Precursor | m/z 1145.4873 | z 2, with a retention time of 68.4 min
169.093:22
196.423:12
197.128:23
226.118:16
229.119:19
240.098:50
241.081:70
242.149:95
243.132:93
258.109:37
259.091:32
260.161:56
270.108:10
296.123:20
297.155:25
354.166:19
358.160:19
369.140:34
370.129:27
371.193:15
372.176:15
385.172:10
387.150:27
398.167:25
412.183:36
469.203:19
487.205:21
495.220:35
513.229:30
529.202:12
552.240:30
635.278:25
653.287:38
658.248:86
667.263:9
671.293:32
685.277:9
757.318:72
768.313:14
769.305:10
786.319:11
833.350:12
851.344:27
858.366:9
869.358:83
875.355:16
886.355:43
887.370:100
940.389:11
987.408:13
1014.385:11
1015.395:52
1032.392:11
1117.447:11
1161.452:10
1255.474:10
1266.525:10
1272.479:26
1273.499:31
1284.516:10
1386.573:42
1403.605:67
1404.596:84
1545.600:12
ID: DTPAGAN(deam)GTTPGDQMEVEEEQL
Probability: 85%
Next best: none in contention
Calculated monoisotopic mass: 2288.9591 Da | Explained intensity: 55% | Bonds covered: 7 of 21 | From protein: MPN domain-containing protein (SMACR_01502, A0A8S8ZL55) | Location: 315-336
Matched peaks:
169.093:22 = n/a
196.423:12 = n/a
197.128:23 = n/a
226.118:16 = internal-PAG
229.119:19 = n/a
240.098:50 = n/a
241.081:70 = n/a
242.149:95 = y2-H2O
243.132:93 = y2-NH3
258.109:37 = n/a
259.091:32 = n/a
260.161:56 = y2
270.108:10 = internal-PGD
296.123:20 = b3-H2O
297.155:25 = internal-PAGA
354.166:19 = n/a
358.160:19 = internal-EVE
369.140:34 = internal-EEQ-H2O
370.129:27 = n/a
371.193:15 = y3-H2O
372.176:15 = y3-NH3
385.172:10 = b4
387.150:27 = internal-EEQ
398.167:25 = internal-PGDQ
412.183:36 = internal-PAGAN(deam)
469.203:19 = internal-PAGAN(deam)G
487.205:21 = internal-EVEE
495.220:35 = b6-H2O
513.229:30 = b6
529.202:12 = internal-PGDQM
552.240:30 = n/a
635.278:25 = n/a
653.287:38 = n/a
658.248:86 = internal-PGDQME
667.263:9 = b8-H2O
671.293:32 = n/a
685.277:9 = b8
757.318:72 = n/a
768.313:14 = b9-H2O
769.305:10 = b9-NH3
786.319:11 = b9
833.350:12 = n/a
851.344:27 = n/a
858.366:9 = y7-NH3
869.358:83 = b10-H2O
875.355:16 = n/a
886.355:43 = n/a
887.370:100 = b10
940.389:11 = n/a
987.408:13 = n/a
1014.385:11 = n/a
1015.395:52 = n/a
1032.392:11 = n/a
1117.447:11 = n/a
1161.452:10 = n/a
1255.474:10 = n/a
1266.525:10 = b14-H2O
1272.479:26 = n/a
1273.499:31 = n/a
1284.516:10 = b14
1386.573:42 = y12-NH3
1403.605:67 = y12
1404.596:84 = n/a
1545.600:12 = n/a

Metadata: Source species: Sordaria macrospora. Sample conditions: strain: R19027 (wild type); genotype: wild type; genome: PRJNA391581; material: mycelium; time: 7 days; medium: BMM liquid medium; method: trypsin digestion, pH 8. Peptides were generated by digestion with trypsin.